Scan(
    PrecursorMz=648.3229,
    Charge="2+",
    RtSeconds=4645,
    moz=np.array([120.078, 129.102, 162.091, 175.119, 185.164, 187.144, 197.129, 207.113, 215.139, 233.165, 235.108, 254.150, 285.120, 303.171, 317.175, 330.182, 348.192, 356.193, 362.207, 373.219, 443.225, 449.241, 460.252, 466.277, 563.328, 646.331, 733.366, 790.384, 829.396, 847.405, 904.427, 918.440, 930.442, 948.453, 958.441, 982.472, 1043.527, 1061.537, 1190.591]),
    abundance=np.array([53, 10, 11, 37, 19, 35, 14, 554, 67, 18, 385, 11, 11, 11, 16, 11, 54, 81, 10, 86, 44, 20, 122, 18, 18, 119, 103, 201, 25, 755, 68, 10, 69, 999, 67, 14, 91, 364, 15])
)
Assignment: SFLTGGSWSPTR
How sure: high
Mods: none
Chemical formula: C58H86N16O18
Calculated monoisotopic mass: 1294.6306 Da
Precursor mass error: +0.5 ppm
Matched intensity: 93%
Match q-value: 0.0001
Observed mass: 1294.631 Da
Residues whose order the peaks leave open: S1-F2, P10-T11
Marked peaks: y1+ 175.119 | y3+ 373.219 | y4+ 460.252 | y5+ 646.331 | y6+ 733.366 | y7+ 790.384 | y8+ 847.405 | y9+ 948.453 | y10+ 1061.537 | b2+ 235.108 | b3+ 348.192 | b4+ 449.241 | y3-NH3+ 356.193 | y4-NH3+ 443.225 | y8-H2O+ 829.396 | y9-H2O+ 930.442 | y10-H2O+ 1043.527 | y11-H2O+ 1190.591 | b3-H2O+ 330.182 | a2+ 207.113 | int. LT-CO 187.144 | int. LT-H2O 197.129 | int. LT 215.139 | int. FLT 362.207 | immonium F 120.078

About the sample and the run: Conditions of this sample: organism: Cuerna striata; material: spermatostyles (pooled from several males); extract: SDS-PAGE gel slice, in-gel tryptic digest; fraction: gel slice 3. Proteolytic enzyme: trypsin. Note that the instrument was Orbitrap Fusion Lumos.